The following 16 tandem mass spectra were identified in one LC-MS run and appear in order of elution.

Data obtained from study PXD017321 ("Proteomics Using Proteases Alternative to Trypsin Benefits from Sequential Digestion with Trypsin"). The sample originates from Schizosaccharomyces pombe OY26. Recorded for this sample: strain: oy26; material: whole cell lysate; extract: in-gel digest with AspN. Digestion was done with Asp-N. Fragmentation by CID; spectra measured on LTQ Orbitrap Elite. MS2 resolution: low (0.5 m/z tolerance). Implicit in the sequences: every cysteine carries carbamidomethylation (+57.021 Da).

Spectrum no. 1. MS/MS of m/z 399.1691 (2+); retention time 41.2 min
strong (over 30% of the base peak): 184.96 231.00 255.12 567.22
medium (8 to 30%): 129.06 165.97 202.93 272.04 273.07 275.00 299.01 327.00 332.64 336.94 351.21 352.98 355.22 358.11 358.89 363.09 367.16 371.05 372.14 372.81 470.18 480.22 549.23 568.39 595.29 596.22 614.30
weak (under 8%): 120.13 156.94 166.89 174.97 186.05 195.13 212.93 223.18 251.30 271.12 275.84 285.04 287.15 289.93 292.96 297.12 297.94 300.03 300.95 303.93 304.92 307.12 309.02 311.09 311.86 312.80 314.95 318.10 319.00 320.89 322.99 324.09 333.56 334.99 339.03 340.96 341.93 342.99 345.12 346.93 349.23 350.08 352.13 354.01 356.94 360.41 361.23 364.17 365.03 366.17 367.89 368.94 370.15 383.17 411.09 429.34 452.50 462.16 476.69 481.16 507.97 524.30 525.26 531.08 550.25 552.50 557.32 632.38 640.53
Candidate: DDSEKGF
Posterior probability: 0.99
Runners-up: -
Modifications: none; Bond coverage: 4 of 6; Protein match: S-adenosylmethionine synthase (sam1, O60198); Residues: 80-86; Measured neutral mass: 796.324 Da
Assigned peaks:
m/z 567.22: y5
m/z 231.00: b2
m/z 568.39: y5 isotope
m/z 480.22: y4
m/z 351.21: y3
m/z 549.23: y5-H2O
m/z 202.93: a2
m/z 165.97: y1
m/z 318.10: b3
m/z 120.13: imm(F)
m/z 352.13: y3 isotope
m/z 481.16: y4 isotope
m/z 462.16: y4-H2O

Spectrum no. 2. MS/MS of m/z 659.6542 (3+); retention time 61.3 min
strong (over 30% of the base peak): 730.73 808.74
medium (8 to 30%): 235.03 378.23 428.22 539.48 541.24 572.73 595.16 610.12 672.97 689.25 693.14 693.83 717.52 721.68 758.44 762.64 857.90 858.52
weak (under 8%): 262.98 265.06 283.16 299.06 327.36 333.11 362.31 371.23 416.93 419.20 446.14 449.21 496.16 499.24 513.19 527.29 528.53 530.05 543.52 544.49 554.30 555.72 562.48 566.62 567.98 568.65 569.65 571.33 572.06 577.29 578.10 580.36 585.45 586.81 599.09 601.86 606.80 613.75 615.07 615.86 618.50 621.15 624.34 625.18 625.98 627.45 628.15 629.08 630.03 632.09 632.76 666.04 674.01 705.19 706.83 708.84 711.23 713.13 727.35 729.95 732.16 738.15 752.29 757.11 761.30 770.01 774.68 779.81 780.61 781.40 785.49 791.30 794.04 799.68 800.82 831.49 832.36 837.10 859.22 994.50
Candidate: DFVGVDGVGHYPSKASEGR
Posterior probability: 0.99
Runners-up: -
Modifications: none; Bond coverage: 9 of 18; Protein match: Putative endoplasmic reticulum metallopeptidase 1 (erm1, O94702); Residues: 769-787; Measured neutral mass: 1975.941 Da
Assigned peaks:
m/z 808.74: y16(2+) or b16(2+)
m/z 730.73: y14(2+)
m/z 672.97: y13(2+)
m/z 572.73: y17(3+)
m/z 378.23: y10(3+)
m/z 857.90: y17(2+)
m/z 595.16: y11(2+)
m/z 235.03: a2
m/z 539.48: y16(3+)
m/z 831.49: y8
m/z 362.31: b3
m/z 994.50: y9
m/z 419.20: b4
m/z 832.36: y8 isotope

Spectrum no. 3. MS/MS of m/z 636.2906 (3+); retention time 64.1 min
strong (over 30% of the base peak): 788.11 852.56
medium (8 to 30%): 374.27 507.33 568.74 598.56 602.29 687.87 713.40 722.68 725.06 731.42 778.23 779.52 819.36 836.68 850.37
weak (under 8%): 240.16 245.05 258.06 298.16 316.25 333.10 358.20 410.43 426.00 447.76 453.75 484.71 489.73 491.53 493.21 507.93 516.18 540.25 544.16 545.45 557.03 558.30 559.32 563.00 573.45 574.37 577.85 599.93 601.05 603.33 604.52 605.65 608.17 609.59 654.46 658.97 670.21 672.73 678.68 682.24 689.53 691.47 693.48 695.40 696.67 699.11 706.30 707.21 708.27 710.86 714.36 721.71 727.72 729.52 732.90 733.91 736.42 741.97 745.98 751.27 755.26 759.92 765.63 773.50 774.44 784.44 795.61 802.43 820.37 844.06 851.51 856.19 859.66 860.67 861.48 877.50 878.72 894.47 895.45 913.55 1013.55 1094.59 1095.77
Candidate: DRTAEYNYPDHVIEQG
Posterior probability: 0.99
Runners-up: -
Modifications: none; Bond coverage: 6 of 15; Protein match: Translation initiation factor rli1 (rli1, O60102); Residues: 346-361; Measured neutral mass: 1905.850 Da
Assigned peaks:
m/z 788.11: b13(2+)
m/z 852.56: b14(2+)
m/z 507.33: b8(2+)
m/z 568.74: b14(3+)
m/z 731.42: b12(2+)
m/z 850.37: b7
m/z 722.68: b12-H2O(2+) or b12-NH3(2+)
m/z 736.42: b6
m/z 894.47: y8
m/z 851.51: b7 isotope
m/z 1013.55: b8
m/z 895.45: y8 isotope
m/z 333.10: y3

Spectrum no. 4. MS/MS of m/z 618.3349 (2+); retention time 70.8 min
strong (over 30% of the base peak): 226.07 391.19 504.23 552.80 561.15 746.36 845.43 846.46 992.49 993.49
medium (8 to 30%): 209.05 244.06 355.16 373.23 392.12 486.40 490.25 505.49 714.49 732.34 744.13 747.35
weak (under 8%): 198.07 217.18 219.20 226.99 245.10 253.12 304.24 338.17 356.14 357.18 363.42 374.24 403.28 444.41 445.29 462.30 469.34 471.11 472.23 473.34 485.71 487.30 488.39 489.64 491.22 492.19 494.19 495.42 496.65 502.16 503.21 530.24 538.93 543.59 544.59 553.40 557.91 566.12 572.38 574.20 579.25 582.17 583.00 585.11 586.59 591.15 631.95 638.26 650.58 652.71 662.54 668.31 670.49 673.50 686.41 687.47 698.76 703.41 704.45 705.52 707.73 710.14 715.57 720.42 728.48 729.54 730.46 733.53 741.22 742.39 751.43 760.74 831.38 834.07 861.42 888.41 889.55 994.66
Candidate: DKFVEIRSEL
Posterior probability: 0.99
Runners-up: -
Modifications: none; Bond coverage: 7 of 9; Protein match: Uncharacterized protein C458.02c (SPAC458.02c, Q9P3W6); Residues: 181-190; Measured neutral mass: 1234.655 Da
Assigned peaks:
m/z 845.43: y7
m/z 992.49: y8
m/z 746.36: y6
m/z 561.15: y9(2+)
m/z 993.49: y8 isotope
m/z 504.23: y4
m/z 846.46: y7 isotope
m/z 552.80: b9(2+)
m/z 391.19: b3
m/z 226.07: b2-H2O
m/z 747.35: y6 isotope
m/z 490.25: b4
m/z 373.23: b3-H2O
m/z 244.06: b2
m/z 732.34: b6
m/z 392.12: b3 isotope
m/z 472.23: b4-H2O
m/z 733.53: b6 isotope
m/z 491.22: b4 isotope
m/z 888.41: b7
m/z 462.30: a4
m/z 889.55: b7 isotope

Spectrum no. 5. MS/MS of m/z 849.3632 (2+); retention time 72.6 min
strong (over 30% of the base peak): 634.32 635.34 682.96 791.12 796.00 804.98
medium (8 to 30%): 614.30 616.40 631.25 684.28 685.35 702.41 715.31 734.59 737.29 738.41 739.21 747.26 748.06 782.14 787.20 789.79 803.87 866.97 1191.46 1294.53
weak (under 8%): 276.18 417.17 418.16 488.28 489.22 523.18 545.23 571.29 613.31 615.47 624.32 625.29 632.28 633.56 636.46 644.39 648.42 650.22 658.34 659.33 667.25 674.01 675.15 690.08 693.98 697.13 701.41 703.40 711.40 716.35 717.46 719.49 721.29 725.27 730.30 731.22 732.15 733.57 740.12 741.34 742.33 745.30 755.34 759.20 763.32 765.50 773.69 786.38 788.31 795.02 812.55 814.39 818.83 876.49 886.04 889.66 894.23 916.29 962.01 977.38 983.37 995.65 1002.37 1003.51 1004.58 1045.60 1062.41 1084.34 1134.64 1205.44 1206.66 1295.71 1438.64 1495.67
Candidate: DCKPLTMSEESCGIA
Posterior probability: 0.99
Runners-up: -
Modifications: only the fixed ones; Bond coverage: 9 of 14; Protein match: Glycerol-3-phosphate dehydrogenase [NAD(+)] 2 (gpd2, Q09845); Residues: 276-290; Measured neutral mass: 1696.712 Da
Assigned peaks:
m/z 804.98: b14(2+)
m/z 796.00: b14-H2O(2+)
m/z 614.30: b5
m/z 715.31: b6
m/z 747.26: y7-H2O
m/z 1191.46: b10
m/z 1294.53: y12
m/z 1084.34: y10
m/z 1062.41: b9
m/z 1495.67: b13
m/z 1295.71: y12 isotope
m/z 716.35: b6 isotope
m/z 1438.64: b12
m/z 276.18: b2
m/z 916.29: b8-NH3
m/z 615.47: b5 isotope
m/z 983.37: y9

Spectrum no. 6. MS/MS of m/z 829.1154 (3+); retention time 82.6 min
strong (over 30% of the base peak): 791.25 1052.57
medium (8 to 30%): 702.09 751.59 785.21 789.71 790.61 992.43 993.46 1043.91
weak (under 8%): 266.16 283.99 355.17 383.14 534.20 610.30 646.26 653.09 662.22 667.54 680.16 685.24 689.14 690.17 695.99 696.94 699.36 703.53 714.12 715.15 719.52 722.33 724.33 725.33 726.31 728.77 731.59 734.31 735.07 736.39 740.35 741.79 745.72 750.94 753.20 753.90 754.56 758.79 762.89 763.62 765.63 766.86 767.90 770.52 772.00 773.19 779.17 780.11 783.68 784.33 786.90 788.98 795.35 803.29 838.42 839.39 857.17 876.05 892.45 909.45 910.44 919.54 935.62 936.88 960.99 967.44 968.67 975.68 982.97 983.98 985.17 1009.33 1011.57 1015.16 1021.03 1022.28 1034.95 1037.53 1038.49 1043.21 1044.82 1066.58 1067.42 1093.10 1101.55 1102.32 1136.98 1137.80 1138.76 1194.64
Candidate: DPAVPIKDRDEIVKALKENSFT
Posterior probability: 0.99
Runners-up: -
Modifications: none; Bond coverage: 9 of 21; Protein match: Elongation factor 3 (tef3, O94489); Residues: 517-538; Measured neutral mass: 2484.324 Da
Assigned peaks:
m/z 1052.57: y18(2+)
m/z 791.25: y21(3+)
m/z 785.21: y21-NH3(3+) or y21-H2O(3+)
m/z 789.71: b21(3+)
m/z 702.09: y18(3+)
m/z 992.43: b9
m/z 283.99: b3
m/z 383.14: b4
m/z 725.33: y6
m/z 909.45: y8
m/z 910.44: y8 isotope
m/z 1066.58: b19(2+)
m/z 355.17: a4
m/z 788.98: b14(2+)
m/z 266.16: b3-H2O
m/z 1037.53: y9
m/z 726.31: y6 isotope

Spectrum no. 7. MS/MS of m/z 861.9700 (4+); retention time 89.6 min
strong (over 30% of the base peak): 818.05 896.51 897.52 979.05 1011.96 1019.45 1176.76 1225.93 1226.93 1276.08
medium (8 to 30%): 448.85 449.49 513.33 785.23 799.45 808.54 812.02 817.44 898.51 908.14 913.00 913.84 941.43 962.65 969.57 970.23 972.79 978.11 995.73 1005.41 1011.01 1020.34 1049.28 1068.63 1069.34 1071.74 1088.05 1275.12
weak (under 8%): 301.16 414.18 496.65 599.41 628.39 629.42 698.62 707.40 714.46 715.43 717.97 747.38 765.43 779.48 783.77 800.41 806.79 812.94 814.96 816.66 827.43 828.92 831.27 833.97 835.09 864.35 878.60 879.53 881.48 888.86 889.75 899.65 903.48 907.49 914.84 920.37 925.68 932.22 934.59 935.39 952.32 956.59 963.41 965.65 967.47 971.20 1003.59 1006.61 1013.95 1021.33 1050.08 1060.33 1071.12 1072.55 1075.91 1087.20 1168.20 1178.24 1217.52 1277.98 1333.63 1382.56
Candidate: DANLVIVSNAKNYRREPTVPLVVPTVNTDHL
Posterior probability: 0.99
Runners-up: -
Modifications: none; Bond coverage: 8 of 30; Protein match: Aspartate-semialdehyde dehydrogenase (hom2, P78780); Residues: 98-128; Measured neutral mass: 3443.851 Da
Assigned peaks:
m/z 896.51: y8
m/z 1225.93: b22(2+)
m/z 897.52: y8 isotope
m/z 1049.28: y28(3+)
m/z 448.85: y8(2+)
m/z 799.45: y7
m/z 969.57: a10
m/z 995.73: y9
m/z 1275.12: b23(2+)
m/z 513.33: b5
m/z 1071.12: b19(2+)
m/z 414.18: b4
m/z 301.16: b3
m/z 599.41: y5
m/z 800.41: y7 isotope
m/z 707.40: b7-H2O

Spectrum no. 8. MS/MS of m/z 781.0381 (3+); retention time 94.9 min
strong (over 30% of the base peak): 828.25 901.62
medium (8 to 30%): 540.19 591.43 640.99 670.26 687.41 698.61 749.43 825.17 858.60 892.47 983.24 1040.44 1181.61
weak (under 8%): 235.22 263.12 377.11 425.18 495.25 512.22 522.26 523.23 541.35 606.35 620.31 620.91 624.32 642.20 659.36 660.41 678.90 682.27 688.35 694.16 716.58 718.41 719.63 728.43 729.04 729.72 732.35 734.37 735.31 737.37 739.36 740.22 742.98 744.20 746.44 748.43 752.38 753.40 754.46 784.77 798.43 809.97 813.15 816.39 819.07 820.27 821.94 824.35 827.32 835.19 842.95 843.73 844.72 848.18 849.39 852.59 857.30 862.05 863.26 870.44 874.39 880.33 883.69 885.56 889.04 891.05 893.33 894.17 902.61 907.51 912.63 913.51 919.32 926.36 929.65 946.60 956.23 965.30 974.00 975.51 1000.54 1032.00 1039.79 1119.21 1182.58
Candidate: DFNYFSATDVPSAEHVDSVLK
Posterior probability: 0.99
Runners-up: -
Modifications: none; Bond coverage: 7 of 20; Protein match: Zuotin (zuo1, Q9Y7I8); Residues: 363-383; Measured neutral mass: 2340.092 Da
Assigned peaks:
m/z 901.62: y17(2+)
m/z 828.25: y16(2+)
m/z 983.24: y18(2+) or b18-H2O(2+)
m/z 1040.44: y19(2+)
m/z 1181.61: y11
m/z 591.43: y11(2+)
m/z 670.26: b5-NH3
m/z 540.19: b4
m/z 687.41: b5
m/z 698.61: y13(2+)
m/z 892.47: y17-H2O(2+)
m/z 640.99: y12(2+)
m/z 1182.58: y11 isotope
m/z 377.11: b3
m/z 688.35: b5 isotope
m/z 541.35: b4 isotope
m/z 263.12: b2

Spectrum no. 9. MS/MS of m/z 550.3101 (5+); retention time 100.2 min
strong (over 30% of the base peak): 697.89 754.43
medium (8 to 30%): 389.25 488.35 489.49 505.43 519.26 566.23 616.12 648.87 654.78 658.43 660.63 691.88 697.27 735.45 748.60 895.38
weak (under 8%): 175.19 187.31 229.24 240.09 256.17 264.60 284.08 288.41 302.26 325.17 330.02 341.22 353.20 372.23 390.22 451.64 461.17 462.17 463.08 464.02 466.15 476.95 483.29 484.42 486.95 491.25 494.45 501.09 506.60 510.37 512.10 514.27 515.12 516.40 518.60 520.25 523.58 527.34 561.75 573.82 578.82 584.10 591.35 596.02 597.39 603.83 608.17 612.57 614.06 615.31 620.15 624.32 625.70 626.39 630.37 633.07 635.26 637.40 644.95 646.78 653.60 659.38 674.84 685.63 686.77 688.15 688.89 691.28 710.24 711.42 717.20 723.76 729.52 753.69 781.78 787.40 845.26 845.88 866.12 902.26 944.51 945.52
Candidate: DSVVEQILKFSKKGMSPSQIGVTLR
Posterior probability: 0.99
Runners-up: -
Modifications: none; Bond coverage: 5 of 24; Protein match: Small ribosomal subunit protein uS15 (rps13, P28189); Residues: 31-55; Measured neutral mass: 2746.514 Da
Assigned peaks:
m/z 754.43: b21(3+) or b7-NH3
m/z 389.25: y3
m/z 488.35: y4
m/z 654.78: b18(3+)
m/z 735.45: b20(3+)
m/z 658.43: y6 or b6
m/z 489.49: y4 isotope
m/z 390.22: y3 isotope
m/z 302.26: b3

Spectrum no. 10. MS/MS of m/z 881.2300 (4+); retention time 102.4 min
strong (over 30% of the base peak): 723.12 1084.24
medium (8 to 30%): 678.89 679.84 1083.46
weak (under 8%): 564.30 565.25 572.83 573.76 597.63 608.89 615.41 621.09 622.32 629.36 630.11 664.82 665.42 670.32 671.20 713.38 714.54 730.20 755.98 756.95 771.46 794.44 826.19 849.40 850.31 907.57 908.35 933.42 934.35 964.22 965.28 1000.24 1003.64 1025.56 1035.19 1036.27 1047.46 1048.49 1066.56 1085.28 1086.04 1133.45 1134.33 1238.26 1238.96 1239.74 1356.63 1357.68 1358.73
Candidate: DDNRVLGYNPLVPAALVQQEIPVSETSRKVIT
Posterior probability: 0.90
Runners-up: -
Modifications: none; Bond coverage: 7 of 31; Protein match: Phospho-2-dehydro-3-deoxyheptonate aldolase, tyrosine-inhibited (aro4, Q9UT09); Residues: 18-49; Measured neutral mass: 3520.891 Da
Assigned peaks:
m/z 723.12: y20(3+)
m/z 1083.46: y20(2+)
m/z 678.89: b12(2+)
m/z 629.36: b11(2+)
m/z 1133.45: y21(2+)
m/z 1356.63: b12
m/z 1047.46: b9
m/z 572.83: b10(2+)
m/z 1357.68: b12 isotope
m/z 665.42: y12(2+)
m/z 1048.49: b9 isotope
m/z 964.22: y17(2+)
m/z 755.98: y21(3+)
m/z 907.57: y16(2+)

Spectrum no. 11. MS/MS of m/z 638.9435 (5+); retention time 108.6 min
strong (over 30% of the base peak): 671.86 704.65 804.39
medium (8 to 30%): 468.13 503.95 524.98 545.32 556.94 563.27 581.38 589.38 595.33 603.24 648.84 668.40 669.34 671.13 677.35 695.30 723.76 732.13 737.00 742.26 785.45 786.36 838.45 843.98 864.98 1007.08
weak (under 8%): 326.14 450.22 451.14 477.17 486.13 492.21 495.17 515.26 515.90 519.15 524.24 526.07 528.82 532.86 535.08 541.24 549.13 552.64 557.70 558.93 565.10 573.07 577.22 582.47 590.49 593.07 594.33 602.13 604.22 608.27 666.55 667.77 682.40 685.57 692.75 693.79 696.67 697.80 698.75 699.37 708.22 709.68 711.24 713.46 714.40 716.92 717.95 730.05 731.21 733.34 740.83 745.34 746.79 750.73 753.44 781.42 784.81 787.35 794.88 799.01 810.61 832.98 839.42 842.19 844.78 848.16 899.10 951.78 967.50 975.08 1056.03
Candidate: DAQGRKMSKSLGNVVDPIDVIEGISLQALH
Posterior probability: 0.99
Runners-up: -
Modifications: none; Bond coverage: 10 of 29; Protein match: Valine--tRNA ligase (vas2, O75005); Residues: 647-676; Measured neutral mass: 3189.681 Da
Assigned peaks:
m/z 704.65: b20(3+) or y13(2+)
m/z 804.39: b23(3+)
m/z 563.27: y5-H2O or b16(3+)
m/z 668.40: y6
m/z 742.26: b21(3+)
m/z 838.45: y8
m/z 581.38: y5
m/z 785.45: b22(3+)
m/z 524.98: b15(3+)
m/z 468.13: y4
m/z 669.34: y6 isotope
m/z 843.98: b16(2+)
m/z 737.00: b14(2+)
m/z 545.32: b10(2+)
m/z 839.42: y8 isotope
m/z 967.50: y9
m/z 781.42: y7
m/z 582.47: y5 isotope

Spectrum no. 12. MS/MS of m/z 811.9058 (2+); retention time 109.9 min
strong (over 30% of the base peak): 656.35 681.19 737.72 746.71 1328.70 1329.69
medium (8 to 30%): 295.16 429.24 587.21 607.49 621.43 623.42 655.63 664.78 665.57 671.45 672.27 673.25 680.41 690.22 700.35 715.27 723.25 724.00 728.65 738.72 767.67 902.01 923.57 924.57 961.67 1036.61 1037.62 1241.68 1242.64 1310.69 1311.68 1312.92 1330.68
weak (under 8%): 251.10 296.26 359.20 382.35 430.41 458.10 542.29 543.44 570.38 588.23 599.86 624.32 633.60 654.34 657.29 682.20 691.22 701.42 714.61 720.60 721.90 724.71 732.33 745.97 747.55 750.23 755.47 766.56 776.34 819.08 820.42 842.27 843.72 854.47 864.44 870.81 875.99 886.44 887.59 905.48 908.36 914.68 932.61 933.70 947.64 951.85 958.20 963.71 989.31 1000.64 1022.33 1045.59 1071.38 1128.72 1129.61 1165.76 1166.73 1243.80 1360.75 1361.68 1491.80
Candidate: DDQVEIWNKLSYI
Posterior probability: 0.99
Runners-up: -
Modifications: none; Bond coverage: 10 of 12; Protein match: Multifunctional protein ura1 (ura1, Q09794); Residues: 1731-1743; Measured neutral mass: 1621.797 Da
Assigned peaks:
m/z 1328.70: b11
m/z 746.71: b12(2+)
m/z 923.57: y7
m/z 1241.68: b10
m/z 1311.68: b11-NH3
m/z 1310.69: b11-H2O
m/z 295.16: y2
m/z 1242.64: b10 isotope
m/z 700.35: b6
m/z 1036.61: y8
m/z 924.57: y7 isotope
m/z 587.21: b5
m/z 623.42: y5
m/z 621.43: b10(2+)
m/z 1037.62: y8 isotope
m/z 1165.76: y9
m/z 886.44: b7
m/z 701.42: b6 isotope
m/z 905.48: y7-H2O
m/z 1128.72: b9
m/z 1166.73: y9 isotope
m/z 570.38: b5-NH3
m/z 1491.80: b12
m/z 588.23: b5 isotope
m/z 382.35: y3
m/z 624.32: y5 isotope
m/z 359.20: b3

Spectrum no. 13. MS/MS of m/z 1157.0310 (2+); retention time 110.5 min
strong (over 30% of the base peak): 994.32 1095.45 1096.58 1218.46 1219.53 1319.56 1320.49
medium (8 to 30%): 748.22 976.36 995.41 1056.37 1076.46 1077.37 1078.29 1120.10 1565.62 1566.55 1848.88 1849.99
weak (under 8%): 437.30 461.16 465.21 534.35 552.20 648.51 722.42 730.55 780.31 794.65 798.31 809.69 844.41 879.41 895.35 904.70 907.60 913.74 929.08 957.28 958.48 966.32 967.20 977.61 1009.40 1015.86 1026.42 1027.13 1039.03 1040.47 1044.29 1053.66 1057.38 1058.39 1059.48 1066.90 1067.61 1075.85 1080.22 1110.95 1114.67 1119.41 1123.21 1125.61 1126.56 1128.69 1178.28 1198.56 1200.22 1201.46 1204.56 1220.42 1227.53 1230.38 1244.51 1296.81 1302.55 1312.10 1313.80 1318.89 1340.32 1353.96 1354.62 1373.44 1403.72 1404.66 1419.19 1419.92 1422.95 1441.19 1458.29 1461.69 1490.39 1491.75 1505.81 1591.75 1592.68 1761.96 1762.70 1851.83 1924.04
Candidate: DEGYSPVFVTPPTNSPYAEVSG
Posterior probability: 0.90
Runners-up: -
Modifications: none; Bond coverage: 8 of 21; Protein match: Fatty acid synthase subunit beta (fas1, Q9UUG0); Residues: 1553-1574; Measured neutral mass: 2312.047 Da
Assigned peaks:
m/z 1218.46: y12
m/z 1095.45: b10
m/z 1219.53: y12 isotope
m/z 1319.56: y13
m/z 994.32: b9
m/z 1320.49: y13 isotope
m/z 1096.58: b10 isotope
m/z 995.41: b9 isotope
m/z 1077.37: b10-H2O
m/z 1849.99: y18 isotope
m/z 1848.88: y18
m/z 1565.62: y15
m/z 1078.29: b10-H2O isotope
m/z 976.36: b9-H2O
m/z 748.22: b7
m/z 1201.46: y12-NH3
m/z 1592.68: b15 isotope
m/z 1591.75: b15
m/z 895.35: b8
m/z 1302.55: y13-NH3
m/z 465.21: b4
m/z 1851.83: b17
m/z 552.20: b5
m/z 966.32: a9

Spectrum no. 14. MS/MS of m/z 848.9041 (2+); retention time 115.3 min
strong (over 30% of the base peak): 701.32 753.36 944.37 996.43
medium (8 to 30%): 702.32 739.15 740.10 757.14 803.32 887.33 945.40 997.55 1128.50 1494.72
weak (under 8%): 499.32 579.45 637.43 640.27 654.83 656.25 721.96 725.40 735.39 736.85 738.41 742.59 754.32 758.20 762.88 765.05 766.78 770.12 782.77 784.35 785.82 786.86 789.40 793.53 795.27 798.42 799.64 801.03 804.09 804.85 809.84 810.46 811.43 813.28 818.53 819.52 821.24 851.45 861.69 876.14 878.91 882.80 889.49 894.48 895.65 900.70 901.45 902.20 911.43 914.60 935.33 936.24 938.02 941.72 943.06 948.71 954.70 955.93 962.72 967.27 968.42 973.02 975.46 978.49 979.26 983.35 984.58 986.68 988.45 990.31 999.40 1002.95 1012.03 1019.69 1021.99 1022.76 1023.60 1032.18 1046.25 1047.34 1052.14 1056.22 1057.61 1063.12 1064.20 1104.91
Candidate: DQPVEAIGWPLCQPS
Posterior probability: 0.90
Runners-up: -
Modifications: only the fixed ones; Bond coverage: 6 of 14; Protein match: Dihydroxyacetone kinase 1 (dak1, O13902); Residues: 341-355; Measured neutral mass: 1695.794 Da
Assigned peaks:
m/z 701.32: y6
m/z 996.43: b9
m/z 944.37: y8
m/z 753.36: b7
m/z 997.55: b9 isotope
m/z 887.33: y7
m/z 945.40: y8 isotope
m/z 702.32: y6 isotope
m/z 1494.72: b13
m/z 1128.50: y10
m/z 810.46: b8
m/z 978.49: b9-H2O
m/z 640.27: b6
m/z 735.39: b7-H2O
m/z 754.32: b7 isotope
m/z 811.43: b8 isotope

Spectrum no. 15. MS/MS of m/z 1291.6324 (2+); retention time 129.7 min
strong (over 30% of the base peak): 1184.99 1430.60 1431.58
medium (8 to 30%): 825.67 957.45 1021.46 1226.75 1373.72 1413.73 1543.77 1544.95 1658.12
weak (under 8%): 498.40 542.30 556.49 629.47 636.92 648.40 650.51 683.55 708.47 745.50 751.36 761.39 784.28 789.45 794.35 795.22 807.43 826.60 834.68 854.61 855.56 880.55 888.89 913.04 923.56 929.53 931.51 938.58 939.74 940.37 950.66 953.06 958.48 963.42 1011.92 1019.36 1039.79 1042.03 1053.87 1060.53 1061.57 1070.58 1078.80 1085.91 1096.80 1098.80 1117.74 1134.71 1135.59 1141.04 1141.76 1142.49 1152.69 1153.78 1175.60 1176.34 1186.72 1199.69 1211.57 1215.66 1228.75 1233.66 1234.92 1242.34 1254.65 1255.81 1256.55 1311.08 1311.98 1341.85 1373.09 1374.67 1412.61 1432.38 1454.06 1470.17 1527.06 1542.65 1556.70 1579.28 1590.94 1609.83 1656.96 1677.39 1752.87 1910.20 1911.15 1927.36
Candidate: DVPMVPTWIIGTPDGNEHGSYLAL
Posterior probability: 0.99
Runners-up: -
Modifications: none; Bond coverage: 8 of 23; Protein match: Hexokinase-1 (hxk1, Q09756); Residues: 66-89; Measured neutral mass: 2581.250 Da
Assigned peaks:
m/z 1184.99: y22(2+)
m/z 1430.60: y14
m/z 1431.58: y14 isotope
m/z 1021.46: b9-H2O
m/z 1373.72: y13
m/z 1543.77: y15
m/z 1413.73: y14-NH3
m/z 1412.61: y14-H2O
m/z 1656.96: y16
m/z 1060.53: y10
m/z 1254.65: y12-H2O
m/z 1152.69: b10
m/z 542.30: b5
m/z 1374.67: y13 isotope
m/z 1134.71: b10-H2O
m/z 1255.81: y12-H2O isotope
m/z 1175.60: y11

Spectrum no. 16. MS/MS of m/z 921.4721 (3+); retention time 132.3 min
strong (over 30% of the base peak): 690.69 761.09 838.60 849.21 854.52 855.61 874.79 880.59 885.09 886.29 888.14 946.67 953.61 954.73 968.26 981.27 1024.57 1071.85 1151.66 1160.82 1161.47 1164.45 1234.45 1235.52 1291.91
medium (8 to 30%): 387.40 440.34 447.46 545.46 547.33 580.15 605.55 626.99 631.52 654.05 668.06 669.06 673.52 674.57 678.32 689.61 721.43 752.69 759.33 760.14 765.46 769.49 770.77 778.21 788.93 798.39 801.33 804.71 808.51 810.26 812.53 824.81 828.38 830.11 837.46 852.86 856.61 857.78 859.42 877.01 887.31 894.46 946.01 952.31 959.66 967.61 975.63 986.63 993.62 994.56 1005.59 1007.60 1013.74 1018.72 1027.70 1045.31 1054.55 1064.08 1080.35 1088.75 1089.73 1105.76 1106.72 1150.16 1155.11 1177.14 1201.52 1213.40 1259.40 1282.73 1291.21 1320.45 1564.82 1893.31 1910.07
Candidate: DLNLDEEYLPFVLFTVPSKVFNY
Posterior probability: 0.90
Runners-up: -
Modifications: none; Bond coverage: 9 of 22; Protein match: V-type proton ATPase subunit C (vma5, Q9HDW6); Residues: 372-394; Measured neutral mass: 2761.394 Da
Assigned peaks:
m/z 1234.45: b21(2+)
m/z 854.52: y7
m/z 886.29: y15(2+)
m/z 953.61: y8
m/z 1160.82: b20(2+)
m/z 1151.66: b20-H2O(2+)
m/z 954.73: y8 isotope
m/z 1291.21: b22(2+)
m/z 1201.52: y10
m/z 801.33: a7
m/z 967.61: y16(2+)
m/z 837.46: y7-NH3
m/z 1054.55: y9
m/z 946.01: b16-H2O(2+)